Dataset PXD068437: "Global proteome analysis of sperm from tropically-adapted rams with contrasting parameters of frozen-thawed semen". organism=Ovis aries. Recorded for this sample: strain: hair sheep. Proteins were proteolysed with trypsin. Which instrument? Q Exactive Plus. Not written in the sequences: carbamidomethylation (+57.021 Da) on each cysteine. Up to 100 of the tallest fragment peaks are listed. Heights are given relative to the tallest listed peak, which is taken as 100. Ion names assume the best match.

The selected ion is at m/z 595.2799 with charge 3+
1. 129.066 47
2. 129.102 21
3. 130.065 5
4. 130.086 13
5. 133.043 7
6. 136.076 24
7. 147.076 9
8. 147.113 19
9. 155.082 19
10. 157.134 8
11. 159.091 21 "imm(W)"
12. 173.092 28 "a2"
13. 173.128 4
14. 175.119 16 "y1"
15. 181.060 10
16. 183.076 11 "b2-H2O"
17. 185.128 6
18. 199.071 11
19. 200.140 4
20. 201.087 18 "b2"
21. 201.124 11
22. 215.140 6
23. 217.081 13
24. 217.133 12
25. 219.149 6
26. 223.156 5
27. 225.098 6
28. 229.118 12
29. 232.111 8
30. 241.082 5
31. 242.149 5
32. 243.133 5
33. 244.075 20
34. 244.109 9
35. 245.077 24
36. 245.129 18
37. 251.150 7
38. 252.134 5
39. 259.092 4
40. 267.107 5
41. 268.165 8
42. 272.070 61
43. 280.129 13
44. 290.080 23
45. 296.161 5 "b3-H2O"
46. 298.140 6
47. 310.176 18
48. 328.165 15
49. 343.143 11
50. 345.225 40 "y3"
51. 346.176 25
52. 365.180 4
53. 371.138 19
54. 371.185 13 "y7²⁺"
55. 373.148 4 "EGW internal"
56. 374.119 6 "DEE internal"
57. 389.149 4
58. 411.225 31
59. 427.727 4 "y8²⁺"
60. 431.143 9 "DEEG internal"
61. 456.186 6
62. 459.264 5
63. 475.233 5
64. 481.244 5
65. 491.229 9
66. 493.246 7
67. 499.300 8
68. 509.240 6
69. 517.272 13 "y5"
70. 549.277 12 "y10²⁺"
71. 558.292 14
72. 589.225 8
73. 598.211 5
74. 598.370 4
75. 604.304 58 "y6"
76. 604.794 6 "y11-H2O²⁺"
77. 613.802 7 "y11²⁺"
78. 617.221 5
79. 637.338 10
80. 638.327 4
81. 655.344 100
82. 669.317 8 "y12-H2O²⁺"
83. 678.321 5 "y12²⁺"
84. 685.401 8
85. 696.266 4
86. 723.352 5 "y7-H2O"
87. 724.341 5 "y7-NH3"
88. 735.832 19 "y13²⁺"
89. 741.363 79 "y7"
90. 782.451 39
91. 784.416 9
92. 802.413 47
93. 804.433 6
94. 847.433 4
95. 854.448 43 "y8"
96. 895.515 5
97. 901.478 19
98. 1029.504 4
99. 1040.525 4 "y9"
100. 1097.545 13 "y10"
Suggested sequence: EAIDEEGWLHSGDLGR - confident, 99%
Mods: none
Elemental formula: C76H114N22O28
Calculated mass: 1782.8173 Da
Error: +0.3 ppm
Intensity explained: 32%
Backbone bonds with an ion: 12 of 15
Measured neutral mass: 1782.818 Da